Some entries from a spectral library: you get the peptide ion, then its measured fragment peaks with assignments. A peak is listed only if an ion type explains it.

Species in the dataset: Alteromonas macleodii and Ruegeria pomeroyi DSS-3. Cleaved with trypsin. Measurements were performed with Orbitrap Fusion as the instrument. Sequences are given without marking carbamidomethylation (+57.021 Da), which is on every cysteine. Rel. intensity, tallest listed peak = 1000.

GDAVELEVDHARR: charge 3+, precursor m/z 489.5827
157.109 (50) "y1-H2O+"
158.092 (100) "y1-NH3+"
159.077 (64) "DA-CO internal"
171.113 (119) "AV internal"
173.056 (349) "b2+"
175.119 (904) "y1+"
187.071 (128) "DA internal"
201.123 (115) "VE-CO internal"
215.139 (218) "EL-CO internal"
216.098 (107) "a3+"
225.123 (71) "EL-H2O internal"
226.083 (68) "b3-H2O+"
229.117 (126) "VE internal"
243.133 (142) "EL internal"
244.093 (538) "b3+"
261.647 (65) "y4-NH3++"
270.162 (978) "y4++"
300.155 (150) "AVE internal"
327.674 (50) "y5++"
354.165 (58) "ELE-H2O internal"
365.206 (61) "HAR internal"
372.176 (69) "ELE internal"
377.209 (218) "y6++"
385.233 (48) "y3-NH3+"
432.724 (56) "y7-H2O++"
441.731 (163) "y7++"
498.273 (562) "y8++"
522.290 (120) "y4-NH3+"
539.317 (276) "y4+"
553.789 (390) "y9-H2O++"
562.794 (1000) "y9++"
603.321 (53) "y10-H2O++"
603.822 (70) "y10-H2O++ iso1"
612.328 (444) "y10++"
637.313 (118) "y5-NH3+"
639.335 (74) "y11-NH3++"
647.846 (252) "y11++"
654.339 (54) "y5+"
736.389 (93) "y6-NH3+"
865.426 (64) "y7-NH3+"
How sure: 99%

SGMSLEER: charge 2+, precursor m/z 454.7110
158.092 (99) "y1-NH3+"
175.119 (411) "y1+"
276.101 (58) "b3+"
287.134 (60) "y2-NH3+"
304.161 (289) "y2+"
433.204 (186) "y3+"
546.287 (269) "y4+"
615.308 (63) "y5-H2O+"
633.319 (1000) "y5+"
764.360 (170) "y6+"
821.381 (93) "y7+"
How sure: 99%

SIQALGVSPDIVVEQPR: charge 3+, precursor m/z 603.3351
157.097 (65) "GV internal"
157.133 (99) "AL-CO internal"
171.113 (41) "LG internal"
171.149 (59) "VV-CO internal"
172.106 (31) "QA-CO internal"
173.128 (351) "a2+"
175.119 (112) "y1+"
185.092 (74) "SP internal"
185.128 (131) "AL internal"
185.164 (61) "IV-CO internal"
187.107 (34) "VS internal"
199.144 (47) "VV internal"
200.103 (97) "QA internal"
201.123 (210) "b2+"
213.087 (330) "PD internal"
213.159 (31) "IV internal"
226.119 (32) "QP internal"
229.118 (55) "DI internal"
242.150 (100) "IQ internal"
244.128 (54) "GVS internal"
255.145 (202) "y2-NH3+"
272.172 (230) "y2+"
300.119 (179) "SPD internal"
311.171 (52) "b3-H2O+"
313.186 (79) "IQA internal"
326.170 (157) "PDI internal"
329.181 (236) "b3+"
341.180 (44) "GVSP internal"
341.218 (34) "ALGV internal"
382.209 (108) "b4-H2O+"
383.203 (42) "y3-NH3+"
413.202 (58) "SPDI internal"
425.239 (59) "PDIV internal"
495.292 (62) "b5-H2O+"
511.260 (52) "y4-H2O+"
513.305 (66) "b5+"
526.791 (54) "y9++"
529.272 (537) "y4+"
552.314 (77) "b6-H2O+"
570.319 (82) "b6+"
628.340 (1000) "y5+"
651.386 (41) "b7-H2O+"
669.392 (79) "b7+"
727.409 (651) "y6+"
738.414 (33) "b8-H2O+"
756.424 (52) "b8+"
840.493 (174) "y7+"
955.521 (129) "y8+"
1052.572 (204) "y9+"
1139.601 (100) "y10+"
How sure: 99%

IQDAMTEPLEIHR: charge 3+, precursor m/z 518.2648
158.092 (78) "y1-NH3+"
175.119 (457) "y1+"
225.123 (89) "b2-NH3+"
242.150 (139) "b2+"
312.178 (142) "y2+"
315.129 (109) "QDA internal"
318.112 (90) "DAM internal"
340.187 (78) "EPL internal"
357.176 (91) "b3+"
382.724 (261) "y6++"
425.262 (234) "y3+"
428.213 (52) "b4+"
459.188 (59) "MTEP internal"
489.254 (98) "y8-NH3++"
554.305 (370) "y4+"
667.388 (220) "y5+"
764.441 (1000) "y6+"
893.484 (156) "y7+"
994.532 (233) "y8+"
How sure: 99%